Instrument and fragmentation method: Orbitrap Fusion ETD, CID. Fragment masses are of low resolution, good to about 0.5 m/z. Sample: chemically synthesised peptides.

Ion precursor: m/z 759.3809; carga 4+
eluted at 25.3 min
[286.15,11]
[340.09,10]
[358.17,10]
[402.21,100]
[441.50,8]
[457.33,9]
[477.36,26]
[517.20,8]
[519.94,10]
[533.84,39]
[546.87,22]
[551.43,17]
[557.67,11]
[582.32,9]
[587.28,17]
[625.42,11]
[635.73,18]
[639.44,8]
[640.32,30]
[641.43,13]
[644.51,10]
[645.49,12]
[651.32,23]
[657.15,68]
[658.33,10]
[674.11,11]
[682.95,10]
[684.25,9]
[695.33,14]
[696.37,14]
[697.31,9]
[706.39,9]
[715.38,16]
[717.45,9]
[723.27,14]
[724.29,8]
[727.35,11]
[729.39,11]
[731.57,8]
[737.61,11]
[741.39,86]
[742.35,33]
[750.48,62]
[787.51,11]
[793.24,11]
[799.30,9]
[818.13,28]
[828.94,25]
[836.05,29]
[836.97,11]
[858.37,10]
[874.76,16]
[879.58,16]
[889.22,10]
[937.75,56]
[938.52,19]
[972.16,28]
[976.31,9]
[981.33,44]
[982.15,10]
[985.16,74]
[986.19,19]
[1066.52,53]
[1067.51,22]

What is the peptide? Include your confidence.
PGSTAHPPHAIPNSPPSTPVPHSMPPSPSR - confident

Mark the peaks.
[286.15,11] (unknown)
[340.09,10] (unknown)
[358.17,10] (unknown)
[402.21,100] (unknown)
[441.50,8] (unknown)
[457.33,9] (unknown)
[477.36,26] (b10++)
[517.20,8] (unknown)
[519.94,10] (unknown)
[533.84,39] (b11++)
[546.87,22] (y10++)
[551.43,17] (unknown)
[557.67,11] (unknown)
[582.32,9] (b12++)
[587.28,17] (unknown)
[625.42,11] (unknown)
[635.73,18] (unknown)
[639.44,8] (b13++)
[640.32,30] (y6+)
[641.43,13] (y6+ isotope)
[644.51,10] (unknown)
[645.49,12] (unknown)
[651.32,23] (unknown)
[657.15,68] (y19+++)
[658.33,10] (unknown)
[674.11,11] (unknown)
[682.95,10] (b14++)
[684.25,9] (unknown)
[695.33,14] (unknown)
[696.37,14] (unknown)
[697.31,9] (unknown)
[706.39,9] (unknown)
[715.38,16] (unknown)
[717.45,9] (unknown)
[723.27,14] (unknown)
[724.29,8] (unknown)
[727.35,11] (b8-H2O+)
[729.39,11] (unknown)
[731.57,8] (b15++)
[737.61,11] (unknown)
[741.39,86] (unknown)
[742.35,33] (unknown)
[750.48,62] (unknown)
[787.51,11] (y15++)
[793.24,11] (unknown)
[799.30,9] (unknown)
[818.13,28] (unknown)
[828.94,25] (unknown)
[836.05,29] (y16++)
[836.97,11] (unknown)
[858.37,10] (y8+)
[874.76,16] (unknown)
[879.58,16] (y17++)
[889.22,10] (unknown)
[937.75,56] (unknown)
[938.52,19] (unknown)
[972.16,28] (b20++)
[976.31,9] (unknown)
[981.33,44] (unknown)
[982.15,10] (unknown)
[985.16,74] (y19++)
[986.19,19] (unknown)
[1066.52,53] (b11+)
[1067.51,22] (b11+ isotope)